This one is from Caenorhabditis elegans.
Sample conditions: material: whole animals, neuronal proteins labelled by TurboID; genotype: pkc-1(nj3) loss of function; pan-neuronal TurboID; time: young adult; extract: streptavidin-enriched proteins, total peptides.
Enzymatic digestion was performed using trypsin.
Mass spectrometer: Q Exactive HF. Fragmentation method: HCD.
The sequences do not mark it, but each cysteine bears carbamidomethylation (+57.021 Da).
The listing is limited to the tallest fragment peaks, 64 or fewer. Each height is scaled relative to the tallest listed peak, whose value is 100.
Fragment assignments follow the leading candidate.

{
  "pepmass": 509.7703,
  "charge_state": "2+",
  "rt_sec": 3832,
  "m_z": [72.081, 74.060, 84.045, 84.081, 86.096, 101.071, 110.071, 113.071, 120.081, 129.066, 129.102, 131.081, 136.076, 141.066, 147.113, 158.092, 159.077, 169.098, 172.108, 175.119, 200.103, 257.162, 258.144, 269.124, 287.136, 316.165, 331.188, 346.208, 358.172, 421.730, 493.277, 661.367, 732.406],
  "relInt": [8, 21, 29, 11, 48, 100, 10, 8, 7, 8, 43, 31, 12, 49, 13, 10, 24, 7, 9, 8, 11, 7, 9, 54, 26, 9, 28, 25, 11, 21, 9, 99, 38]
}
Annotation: 101.071: Q immonium, 661.367: y6, 269.124: b3-H2O, 141.066: b2-H2O, 129.102: y1-H2O, 732.406: y7, 131.081: a2, 84.045: Q-NH3 immonium, 331.188: y6²⁺, 287.136: b3, 346.208: y3, 159.077: b2, 74.060: T immonium, 147.113: y1, 84.081: K-NH3 immonium, 200.103: int. QA, 358.172: b4, 493.277: y4, 258.144: y2-NH3, 316.165: int. PAF, 172.108: int. QA-CO, 257.162: y2-H2O, 120.081: F immonium, 169.098: int. AP
Candidates, best first:
1. GTQAPAFAQK [99%]
PTMs: none
Monoisotopic mass: 1017.5243 Da
Precursor error: +1.7 ppm
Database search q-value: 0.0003
Protein match: Adenylate kinase (let-754, P34346)
Taxon: Caenorhabditis elegans
Order taken from the database: G1-T2, P5-A6, A8-Q9